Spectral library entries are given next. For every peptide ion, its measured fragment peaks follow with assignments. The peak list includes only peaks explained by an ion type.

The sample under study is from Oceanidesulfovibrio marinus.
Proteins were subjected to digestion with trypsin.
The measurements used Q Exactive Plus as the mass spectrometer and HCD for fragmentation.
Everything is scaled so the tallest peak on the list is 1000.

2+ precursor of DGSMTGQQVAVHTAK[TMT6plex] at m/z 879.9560
(104.0533,51) (M immonium), (230.1701,84) (whole tag), (242.0770,46) (b3-H2O+)
(260.0876,217) (b3+), (373.1175,74) (b4-H2O+), (376.2754,328) (y1+)
(415.1927,54) (internal-TGQQ), (447.3127,390) (y2+), (474.1655,80) (b5-H2O+)
(492.1750,98) (b5+), (531.1844,54) (b6-H2O+), (533.3171,58) (y8-NH3++)
(541.8300,47) (y8++), (548.3605,545) (y3+), (634.3698,153) (y10++)
(659.2468,64) (b7-H2O+), (667.4098,91) (y4-H2O+), (677.2566,86) (b7+)
(684.8943,184) (y11++), (685.4203,1000) (y4+), (750.4163,61) (y12++)
(784.4885,383) (y5+), (787.3035,56) (b8-H2O+), (805.3156,105) (b8+)
(822.4412,186) (y14++), (855.5254,735) (y6+), (870.9492,180) (prec-H2O++)
(871.4468,305) (prec-NH3++), (886.3742,60) (b9-H2O+), (904.3852,88) (b9+)
(954.5944,309) (y7+), (975.4219,66) (b10+), (1065.6276,67) (y8-NH3+)
(1082.6539,154) (y8+), (1211.5520,70) (b12+), (1267.7314,114) (y10+)
(1368.7808,45) (y11+)
How sure: near certain